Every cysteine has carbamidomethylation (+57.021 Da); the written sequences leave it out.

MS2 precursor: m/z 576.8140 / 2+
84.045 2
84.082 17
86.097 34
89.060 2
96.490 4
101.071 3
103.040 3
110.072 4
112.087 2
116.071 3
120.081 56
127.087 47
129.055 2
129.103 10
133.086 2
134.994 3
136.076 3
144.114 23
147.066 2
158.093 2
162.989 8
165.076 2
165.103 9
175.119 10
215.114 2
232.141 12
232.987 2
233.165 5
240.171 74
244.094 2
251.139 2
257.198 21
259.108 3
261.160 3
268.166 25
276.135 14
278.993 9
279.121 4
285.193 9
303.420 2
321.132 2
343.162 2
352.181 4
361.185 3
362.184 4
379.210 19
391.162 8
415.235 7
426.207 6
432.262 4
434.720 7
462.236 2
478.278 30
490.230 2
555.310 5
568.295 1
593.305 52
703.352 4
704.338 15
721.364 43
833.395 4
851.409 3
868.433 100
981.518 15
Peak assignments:
175.119	y1+
232.141	y2+
379.210	y3+
478.278	y4+
593.305	y5+
721.364	y6+
361.185	y6++
868.433	y7+
434.720	y7++
981.518	y8+
285.193	b2+
432.262	b3+
158.093	y1-NH3+
215.114	y2-NH3+
362.184	y3-NH3+
703.352	y6-H2O+
704.338	y6-NH3+
352.181	y6-H2O++
851.409	y7-NH3+
426.207	y7-NH3++
268.166	b2-NH3+
415.235	b3-NH3+
144.114	a1+
257.198	a2+
568.295	parent-NH3++
233.165	internal-LF-CO
244.094	internal-QD
261.160	internal-LF
276.135	internal-FQ
343.162	internal-QDV
391.162	internal-FQD
490.230	internal-FQDV
84.045	imm. Q-NH3
86.097	imm. L/I
101.071	imm. Q
112.087	imm. R-NH3
120.081	imm. F
Possible sequences: {"K(+43.01)LFQDVFGR": "good"}
Modifications: carbamylation on K1 | Chemical formula: C53H81N15O14 | Calculated monoisotopic mass: 1151.6087 Da | Explained intensity: 71% | Cleavages seen: 8 of 8 | Source protein: Methylamine utilization protein MauG (ccpA, A0A0S4KVN1) | Protein positions: 196-204 | Measured neutral mass: 1151.613 Da

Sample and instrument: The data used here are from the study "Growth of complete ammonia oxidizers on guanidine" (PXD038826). Organism(s): Candidatus Nitrospira inopinata. Proteins were cut into peptides with trypsin. Instrument = Q Exactive HF; fragmentation = HCD.